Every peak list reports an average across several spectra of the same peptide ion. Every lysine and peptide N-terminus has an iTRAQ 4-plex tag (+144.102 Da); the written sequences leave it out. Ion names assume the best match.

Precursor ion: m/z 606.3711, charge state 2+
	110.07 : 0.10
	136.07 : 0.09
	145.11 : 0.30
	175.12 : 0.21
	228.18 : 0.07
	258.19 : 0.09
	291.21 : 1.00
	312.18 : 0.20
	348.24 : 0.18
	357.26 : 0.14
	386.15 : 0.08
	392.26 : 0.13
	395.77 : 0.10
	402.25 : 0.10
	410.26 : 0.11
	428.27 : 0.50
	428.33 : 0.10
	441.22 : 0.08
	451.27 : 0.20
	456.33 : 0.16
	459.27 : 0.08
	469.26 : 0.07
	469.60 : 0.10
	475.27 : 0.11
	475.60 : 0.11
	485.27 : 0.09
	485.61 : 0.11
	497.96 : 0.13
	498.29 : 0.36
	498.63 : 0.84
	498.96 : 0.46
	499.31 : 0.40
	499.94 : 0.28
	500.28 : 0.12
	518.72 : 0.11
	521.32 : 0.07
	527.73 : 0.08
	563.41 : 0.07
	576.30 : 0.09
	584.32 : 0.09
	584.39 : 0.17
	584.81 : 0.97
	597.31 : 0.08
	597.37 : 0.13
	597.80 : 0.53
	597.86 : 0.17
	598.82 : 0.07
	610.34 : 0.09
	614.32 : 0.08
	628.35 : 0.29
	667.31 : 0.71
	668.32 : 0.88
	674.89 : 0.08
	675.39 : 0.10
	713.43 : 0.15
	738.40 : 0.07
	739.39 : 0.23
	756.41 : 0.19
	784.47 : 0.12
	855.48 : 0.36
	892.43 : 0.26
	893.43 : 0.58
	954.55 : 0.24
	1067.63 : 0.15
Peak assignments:
y1 291.21
y2 428.27
y3 499.31
y4 628.35
y5 756.41
y6 855.48
y7 954.55
b1 258.19
b2 357.26
b3 456.33
b4 584.39
b5 713.43
b6 784.47
y2-H2O 410.26
y4-H2O 610.34
y5-H2O 738.40
y5-NH3 739.39
y7-NH3 2+ 469.26
a3 428.33
precursor-H2O 2+ 597.37
precursor-NH3 2+ 597.86
immonium H 110.07
whole tag 145.11
Plausible peptides:
1) IVVQEAHK, 99%
PTMs: only the fixed ones | Elemental formula: C49[13C]6H94N14[15N]2O14 | Monoisotopic mass: 1210.7277 Da | Stretches of unproven order: none

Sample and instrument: Sample origin: Plasmodium falciparum. MS/MS fragmentation: HCD.